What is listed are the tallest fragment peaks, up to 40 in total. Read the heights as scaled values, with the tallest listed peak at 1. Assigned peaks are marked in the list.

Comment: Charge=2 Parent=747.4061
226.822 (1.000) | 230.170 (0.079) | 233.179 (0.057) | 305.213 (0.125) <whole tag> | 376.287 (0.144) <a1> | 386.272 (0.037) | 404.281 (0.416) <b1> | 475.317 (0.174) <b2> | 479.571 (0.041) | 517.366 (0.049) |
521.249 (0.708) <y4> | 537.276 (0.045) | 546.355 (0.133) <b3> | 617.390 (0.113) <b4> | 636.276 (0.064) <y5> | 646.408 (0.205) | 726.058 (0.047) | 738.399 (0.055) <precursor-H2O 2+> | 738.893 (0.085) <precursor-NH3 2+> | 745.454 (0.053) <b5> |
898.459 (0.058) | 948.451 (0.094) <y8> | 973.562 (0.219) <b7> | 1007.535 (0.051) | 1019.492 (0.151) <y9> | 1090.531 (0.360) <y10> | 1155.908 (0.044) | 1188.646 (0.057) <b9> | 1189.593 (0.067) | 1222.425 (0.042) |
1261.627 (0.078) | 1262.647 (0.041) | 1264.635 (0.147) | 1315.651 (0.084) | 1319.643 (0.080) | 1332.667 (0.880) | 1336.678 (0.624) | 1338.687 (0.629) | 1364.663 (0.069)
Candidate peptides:
* (+304.21)-VAAAQLDQSMR (confidence 99%)
Modifications: a TMTpro tag on the N-terminus; Chemical formula: C56[13C]7H109N17[15N]2O20S; Theoretical neutral mass: 1492.7993 Da; Explained intensity: 40%; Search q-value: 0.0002; Species: Bdellovibrio bacteriovorus; Order taken from the database: Q8-S9, M10-R11

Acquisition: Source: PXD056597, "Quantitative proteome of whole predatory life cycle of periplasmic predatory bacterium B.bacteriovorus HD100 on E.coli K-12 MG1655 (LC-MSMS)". Organism(s): Bdellovibrio bacteriovorus HD100. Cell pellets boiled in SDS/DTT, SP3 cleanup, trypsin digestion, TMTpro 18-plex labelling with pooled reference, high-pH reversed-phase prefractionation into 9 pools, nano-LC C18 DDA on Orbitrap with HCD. Experimental condition: strain: HD100 and K-12 MG1655; material: cell pellet; genotype: wild type; medium: Ca/HEPES buffer. Proteins were digested with trypsin. What were the spectra measured on? Orbitrap Fusion Lumos.